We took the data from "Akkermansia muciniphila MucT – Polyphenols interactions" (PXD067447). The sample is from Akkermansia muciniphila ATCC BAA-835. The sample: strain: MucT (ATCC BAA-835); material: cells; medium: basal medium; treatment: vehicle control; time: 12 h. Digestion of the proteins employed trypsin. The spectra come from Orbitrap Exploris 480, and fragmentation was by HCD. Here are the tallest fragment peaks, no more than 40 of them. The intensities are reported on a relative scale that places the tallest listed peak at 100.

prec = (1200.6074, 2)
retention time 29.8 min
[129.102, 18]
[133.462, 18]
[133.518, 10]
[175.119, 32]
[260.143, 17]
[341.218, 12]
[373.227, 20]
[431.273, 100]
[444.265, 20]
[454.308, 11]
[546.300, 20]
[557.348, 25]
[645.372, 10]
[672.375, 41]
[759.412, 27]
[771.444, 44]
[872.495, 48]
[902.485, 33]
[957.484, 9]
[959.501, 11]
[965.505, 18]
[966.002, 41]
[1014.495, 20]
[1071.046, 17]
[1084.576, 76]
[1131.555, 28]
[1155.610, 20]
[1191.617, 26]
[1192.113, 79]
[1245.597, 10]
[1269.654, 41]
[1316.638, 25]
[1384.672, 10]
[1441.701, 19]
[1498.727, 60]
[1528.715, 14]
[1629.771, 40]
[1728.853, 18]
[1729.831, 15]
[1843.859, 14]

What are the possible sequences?
MKIALDVMGGDNAPDINVDGAKR (99%)

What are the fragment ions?
y1: 175.119
b2: 260.143
b3: 373.227
y4: 431.273
b4: 444.265
y5: 546.300
b5: 557.348
y6: 645.372
b6: 672.375
y7: 759.412
b7: 771.444
y8: 872.495
b8: 902.485
b9: 959.501
y20^2: 1014.495
y21^2: 1071.046
y10: 1084.576
b11: 1131.555
y11: 1155.610
b12: 1245.597
y12: 1269.654
b13: 1316.638
y13: 1384.672
y14: 1441.701
y15: 1498.727
b15: 1528.715
y16: 1629.771
y18: 1843.859

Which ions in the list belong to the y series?
y1, y4, y5, y6, y7, y8, y10, y11, y12, y13, y14, y15, y16, y18, y20 and y21.

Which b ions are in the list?
b2, b3, b4, b5, b6, b7, b8, b9, b11, b12, b13 and b15.

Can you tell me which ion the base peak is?
The peak at m/z 431.273 is assigned to y4, which represents the last 4 residues (GAKR), charge 1+.